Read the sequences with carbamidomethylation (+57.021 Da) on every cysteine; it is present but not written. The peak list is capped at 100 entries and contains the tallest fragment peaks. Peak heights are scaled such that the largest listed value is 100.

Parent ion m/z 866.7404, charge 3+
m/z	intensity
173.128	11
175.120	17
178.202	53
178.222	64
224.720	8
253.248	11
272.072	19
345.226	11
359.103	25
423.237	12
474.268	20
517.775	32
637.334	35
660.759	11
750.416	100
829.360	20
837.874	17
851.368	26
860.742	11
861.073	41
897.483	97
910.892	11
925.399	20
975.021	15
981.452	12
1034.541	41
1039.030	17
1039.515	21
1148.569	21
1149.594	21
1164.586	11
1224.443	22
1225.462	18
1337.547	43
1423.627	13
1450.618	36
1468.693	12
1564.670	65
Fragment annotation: 175.12 (y1), 345.23 (y3), 474.27 (y4), 637.33 (y5), 750.42 (y6), 897.48 (y7), 1034.54 (y8), 517.78 (y8 2+), 1039.03 (y17 2+), 272.07 (b2), 359.10 (b3), 1337.55 (b11), 1450.62 (b12), 1564.67 (b13), 851.37 (b14 2+), 981.45 (b16 2+), 660.76 (b11-NH3 2+), 860.74 (prec-H2O 3+), 861.07 (prec-NH3 3+)
Proposed sequence: CQ(-nh3)SYESNRESLLNHFLYEVAR
Match probability: 0.75
Precursor neutral mass: 2597.199 Da

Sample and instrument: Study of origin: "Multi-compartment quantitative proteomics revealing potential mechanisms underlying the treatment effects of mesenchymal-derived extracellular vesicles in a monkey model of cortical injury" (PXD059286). Material from Macaca mulatta was analysed. Recorded for this sample: material: depleted plasma; health: cortical injury of primary motor cortex; time: 14 days after injury (before second infusion). The enzyme used for digestion was trypsin. Acquired on Orbitrap Fusion Lumos with HCD.